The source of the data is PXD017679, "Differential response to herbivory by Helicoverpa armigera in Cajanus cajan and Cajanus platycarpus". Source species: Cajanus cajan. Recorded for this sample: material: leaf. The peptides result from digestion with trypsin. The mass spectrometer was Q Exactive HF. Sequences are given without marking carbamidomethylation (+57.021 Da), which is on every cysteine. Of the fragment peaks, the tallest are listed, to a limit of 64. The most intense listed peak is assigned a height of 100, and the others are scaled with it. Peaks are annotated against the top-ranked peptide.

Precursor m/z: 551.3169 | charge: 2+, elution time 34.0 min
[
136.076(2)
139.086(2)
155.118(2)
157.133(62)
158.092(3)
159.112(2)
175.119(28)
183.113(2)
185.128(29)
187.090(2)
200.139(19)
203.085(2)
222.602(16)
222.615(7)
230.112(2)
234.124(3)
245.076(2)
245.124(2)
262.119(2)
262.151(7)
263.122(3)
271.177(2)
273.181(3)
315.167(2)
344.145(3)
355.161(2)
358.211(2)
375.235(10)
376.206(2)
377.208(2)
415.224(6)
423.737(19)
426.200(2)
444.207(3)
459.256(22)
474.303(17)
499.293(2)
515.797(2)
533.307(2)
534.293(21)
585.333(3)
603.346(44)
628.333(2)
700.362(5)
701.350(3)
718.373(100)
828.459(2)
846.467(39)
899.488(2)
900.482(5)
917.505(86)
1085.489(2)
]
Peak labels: 175.119 y1 +R; 262.151 y2 +S; 375.235 y3 +L; 474.303 y4 +V; 603.346 y5 +E; 718.373 y6 +D; 846.467 y7 +K; 423.737 y7^2; 917.505 y8 +A; 459.256 y8^2; 515.797 y9^2 +I; 185.128 b2 +AI; 628.333 b6; 158.092 y1-NH3; 245.124 y2-NH3; 358.211 y3-NH3; 585.333 y5-H2O; 700.362 y6-H2O; 701.350 y6-NH3; 828.459 y7-H2O; 415.224 y7-NH3^2; 899.488 y8-H2O; 900.482 y8-NH3; 157.133 a2; 200.139 int(AK); 245.076 int(DE); 315.167 int(AKD); 344.145 int(DEV); 444.207 int(AKDE)
Top candidate: AIAKDEVLSR
Certainty: 99%
PTMs: none
Chemical formula: C47H84N14O16
Precursor mass error: +0.2 ppm
Share of listed intensity explained: 86%
Bonds covered: 9 of 9
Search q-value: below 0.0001
Organism: Cajanus cajan
Neutral mass: 1100.619 Da
Residues whose order the peaks leave open: none